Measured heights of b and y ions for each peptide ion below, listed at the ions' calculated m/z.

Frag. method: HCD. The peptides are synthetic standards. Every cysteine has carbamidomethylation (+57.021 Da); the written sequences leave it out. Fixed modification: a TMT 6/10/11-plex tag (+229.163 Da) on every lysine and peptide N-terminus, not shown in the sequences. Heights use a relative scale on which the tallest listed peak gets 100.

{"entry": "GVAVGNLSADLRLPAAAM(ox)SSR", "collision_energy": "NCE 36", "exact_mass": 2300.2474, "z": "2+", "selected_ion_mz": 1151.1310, "mz_values": [175.119, 262.151, 287.192, 349.183, 386.260, 457.297, 556.366, 594.830, 613.387, 691.901, 727.430, 748.443, 806.383, 832.488, 840.514, 868.007, 903.525, 919.467, 927.546, 998.583, 1075.568, 1113.610, 1188.652, 1226.694, 1382.795, 1495.879], "intensity_values": [13, 7, 6, 6, 13, 20, 20, 9, 6, 1, 14, 1, 4, 1, 10, 1, 3, 1, 7, 4, 3, 100, 14, 4, 4, 1], "label": ["y1+", "y2+", "b1+", "y3+", "b2+", "b3+", "b4+", "y11++", "b5+", "b12++", "b6+", "b13++", "y8+", "b15++", "b7+", "b16++", "b17++", "y9+", "b8+", "b9+", "y10+", "b10+", "y11+", "b11+", "b12+", "b13+"]}

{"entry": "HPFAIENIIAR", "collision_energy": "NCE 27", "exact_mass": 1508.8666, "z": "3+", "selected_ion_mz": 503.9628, "mz_values": [175.119, 232.645, 246.156, 306.179, 341.697, 358.208, 359.240, 367.229, 398.239, 414.751, 462.761, 464.282, 472.324, 519.782, 572.330, 576.324, 586.367, 611.350, 682.387, 715.410, 795.471, 828.494, 899.531, 924.514, 1038.557, 1046.599], "intensity_values": [5, 2, 8, 38, 100, 1, 25, 52, 17, 4, 22, 1, 10, 16, 14, 4, 32, 6, 24, 36, 4, 14, 16, 2, 1, 2], "label": ["y1+", "b2++", "y2+", "b3++", "b4++", "y6++", "y3+", "b1+", "b5++", "y7++", "b6++", "b2+", "y4+", "b7++", "y10++", "b8++", "y5+", "b3+", "b4+", "y6+", "b5+", "y7+", "y8+", "b6+", "b7+", "y9+"]}

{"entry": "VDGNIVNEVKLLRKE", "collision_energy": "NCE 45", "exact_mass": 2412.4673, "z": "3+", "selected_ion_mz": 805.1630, "mz_values": [148.060, 329.239, 444.266, 501.287, 505.318, 615.330, 661.419, 672.461, 728.414, 763.951, 774.503, 820.493, 827.482, 877.035, 887.588, 941.525, 985.612, 1070.568, 1586.999], "intensity_values": [5, 58, 100, 24, 32, 93, 10, 9, 46, 9, 10, 8, 17, 8, 8, 17, 10, 10, 7], "label": ["y1+", "b1+", "b2+", "b3+", "y2+", "b4+", "y3+", "y7++", "b5+", "b10++", "y4+", "b11++", "b6+", "b12++", "y5+", "b7+", "y13++", "b8+", "y9+"]}

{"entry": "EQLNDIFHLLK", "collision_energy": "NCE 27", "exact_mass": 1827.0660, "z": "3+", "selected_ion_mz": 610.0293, "mz_values": [359.213, 370.255, 376.276, 443.789, 489.360, 500.331, 557.845, 602.444, 613.822, 670.364, 714.398, 726.906, 739.503, 829.425, 886.571, 942.509, 1089.578], "intensity_values": [2, 62, 34, 24, 81, 33, 1, 48, 100, 57, 1, 14, 13, 24, 5, 13, 19], "label": ["b1+", "y4++", "y1+", "y5++", "y2+", "y6++", "y7++", "y3+", "b8++", "b9++", "b4+", "b10++", "y4+", "b5+", "y5+", "b6+", "b7+"]}

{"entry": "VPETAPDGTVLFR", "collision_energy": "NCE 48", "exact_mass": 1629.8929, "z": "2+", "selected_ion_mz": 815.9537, "mz_values": [175.119, 322.187, 329.239, 435.271, 534.340, 555.334, 635.388, 656.382, 692.409, 727.419, 807.436, 904.489, 975.526, 1076.573, 1302.669], "intensity_values": [98, 19, 96, 8, 8, 24, 5, 18, 100, 17, 9, 10, 5, 10, 10], "label": ["y1+", "y2+", "b1+", "y3+", "y4+", "b3+", "y5+", "b4+", "y6+", "b5+", "y7+", "y8+", "y9+", "y10+", "y12+"]}